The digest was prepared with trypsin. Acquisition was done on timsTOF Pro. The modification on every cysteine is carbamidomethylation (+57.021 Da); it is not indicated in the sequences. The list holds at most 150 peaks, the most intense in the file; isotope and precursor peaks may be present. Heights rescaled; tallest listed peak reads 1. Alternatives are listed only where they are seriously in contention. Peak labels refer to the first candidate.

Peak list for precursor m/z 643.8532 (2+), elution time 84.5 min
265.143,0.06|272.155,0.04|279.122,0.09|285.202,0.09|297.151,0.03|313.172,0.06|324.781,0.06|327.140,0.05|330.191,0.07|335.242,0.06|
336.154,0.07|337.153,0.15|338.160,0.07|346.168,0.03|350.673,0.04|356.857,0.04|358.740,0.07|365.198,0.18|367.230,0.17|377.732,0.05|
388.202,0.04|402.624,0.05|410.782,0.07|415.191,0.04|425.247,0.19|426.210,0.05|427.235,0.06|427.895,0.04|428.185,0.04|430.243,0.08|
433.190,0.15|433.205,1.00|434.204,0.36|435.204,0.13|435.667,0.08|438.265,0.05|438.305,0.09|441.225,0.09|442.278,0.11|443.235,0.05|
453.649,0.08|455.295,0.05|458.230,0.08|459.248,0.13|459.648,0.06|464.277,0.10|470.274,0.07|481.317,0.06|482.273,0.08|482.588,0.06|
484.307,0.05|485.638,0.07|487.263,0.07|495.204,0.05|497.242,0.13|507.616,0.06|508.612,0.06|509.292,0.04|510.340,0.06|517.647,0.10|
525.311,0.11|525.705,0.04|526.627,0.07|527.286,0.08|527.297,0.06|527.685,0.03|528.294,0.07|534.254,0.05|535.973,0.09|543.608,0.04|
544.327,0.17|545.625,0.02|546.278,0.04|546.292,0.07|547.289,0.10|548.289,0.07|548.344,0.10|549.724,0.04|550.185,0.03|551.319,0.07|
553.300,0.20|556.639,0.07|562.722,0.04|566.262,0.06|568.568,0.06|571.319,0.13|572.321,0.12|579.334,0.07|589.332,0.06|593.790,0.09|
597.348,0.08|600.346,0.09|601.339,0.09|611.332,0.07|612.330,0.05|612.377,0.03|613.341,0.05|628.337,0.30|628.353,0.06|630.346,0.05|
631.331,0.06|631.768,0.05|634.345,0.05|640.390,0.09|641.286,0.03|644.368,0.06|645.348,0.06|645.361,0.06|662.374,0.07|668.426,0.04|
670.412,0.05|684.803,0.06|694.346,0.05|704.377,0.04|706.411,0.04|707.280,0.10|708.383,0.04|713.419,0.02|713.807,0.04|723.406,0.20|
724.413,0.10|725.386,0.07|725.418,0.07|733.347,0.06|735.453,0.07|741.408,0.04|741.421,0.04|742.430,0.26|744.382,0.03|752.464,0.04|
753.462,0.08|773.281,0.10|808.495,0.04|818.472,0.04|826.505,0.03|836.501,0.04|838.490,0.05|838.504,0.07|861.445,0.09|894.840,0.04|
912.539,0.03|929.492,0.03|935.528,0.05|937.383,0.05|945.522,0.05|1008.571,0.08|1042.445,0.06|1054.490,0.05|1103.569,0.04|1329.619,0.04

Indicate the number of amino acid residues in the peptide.
12 residues in total.

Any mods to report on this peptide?
The answer is no.

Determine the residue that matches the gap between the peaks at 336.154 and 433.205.
The difference is 97.051, which corresponds to proline (P), residue mass 97.053.

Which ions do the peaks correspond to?
336.154 = y3 | 433.205 = y4 | 546.292 = y5 | 571.319 = b5 | 628.353 = b6 | 741.421 = b7 | 1008.571 = b10 | 367.230 = b4-H2O | 553.300 = b5-H2O | 723.406 = b7-H2O | 836.501 = b8-H2O | 600.346 = a6 | 434.204 = y4 M+1 | 435.204 = y4 M+2 | 724.413 = b7-H2O M+1 | 725.418 = b7-H2O M+2

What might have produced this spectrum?
- GIITWGLLPGPY [firm, 99%]

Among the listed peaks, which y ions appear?
y3, y4 and y5.

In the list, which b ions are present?
b5, b6, b7 and b10.

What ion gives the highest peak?
m/z 433.205 is due to y4, that is, the last 4 residues (PGPY), charge 1+.

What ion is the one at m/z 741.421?
Ion b7 is the peak at m/z 741.421: the first 7 residues (GIITWGL), charge 1+.